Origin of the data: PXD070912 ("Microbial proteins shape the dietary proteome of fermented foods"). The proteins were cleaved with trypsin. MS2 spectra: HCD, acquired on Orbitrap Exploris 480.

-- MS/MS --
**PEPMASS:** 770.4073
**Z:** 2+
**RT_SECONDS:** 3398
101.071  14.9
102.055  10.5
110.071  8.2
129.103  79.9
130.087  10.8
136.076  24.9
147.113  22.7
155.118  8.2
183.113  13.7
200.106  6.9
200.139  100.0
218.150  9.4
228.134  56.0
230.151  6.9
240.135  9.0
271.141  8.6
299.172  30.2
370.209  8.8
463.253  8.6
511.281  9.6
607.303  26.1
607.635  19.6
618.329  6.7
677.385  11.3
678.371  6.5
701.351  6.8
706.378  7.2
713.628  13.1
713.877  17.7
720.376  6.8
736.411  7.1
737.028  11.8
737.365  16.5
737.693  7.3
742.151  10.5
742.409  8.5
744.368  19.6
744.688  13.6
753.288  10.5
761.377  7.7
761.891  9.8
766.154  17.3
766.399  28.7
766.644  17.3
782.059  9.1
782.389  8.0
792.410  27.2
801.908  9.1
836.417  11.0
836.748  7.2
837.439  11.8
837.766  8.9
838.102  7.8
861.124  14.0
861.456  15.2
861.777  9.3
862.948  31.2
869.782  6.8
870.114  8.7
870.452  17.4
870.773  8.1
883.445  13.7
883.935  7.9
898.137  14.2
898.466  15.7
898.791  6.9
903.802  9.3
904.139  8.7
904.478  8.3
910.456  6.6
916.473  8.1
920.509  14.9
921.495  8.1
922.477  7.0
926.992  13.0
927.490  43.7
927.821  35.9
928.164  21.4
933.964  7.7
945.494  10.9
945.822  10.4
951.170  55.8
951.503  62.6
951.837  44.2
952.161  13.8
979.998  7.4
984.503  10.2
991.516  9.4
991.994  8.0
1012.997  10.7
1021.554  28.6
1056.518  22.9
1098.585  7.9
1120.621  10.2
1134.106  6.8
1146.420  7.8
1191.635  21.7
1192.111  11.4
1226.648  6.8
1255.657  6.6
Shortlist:
#1 QGYAVTKDTISSAAK - very likely
Modified residues: none | Chemical formula: C66H110N18O24 | Calculated mass: 1538.7940 Da | Precursor mass error: +3.9 ppm | Explained intensity: 24% | Precursor neutral mass: 1538.800 Da | Residues the ladder does not order: G2-A4, T9-I10, S11-A13
Peak annotations:
y2-H2O	200.139
y1-H2O	129.103
y10	1021.554
y8	792.410
imm Y	136.076
y1	147.113
y9	920.509
a1	101.071
y7	677.385
y1-NH3	130.087
y11	1120.621
precursor-NH3(2+)	761.891
y10(2+)	511.281
y2	218.150
y5	463.253
y14(2+)	706.378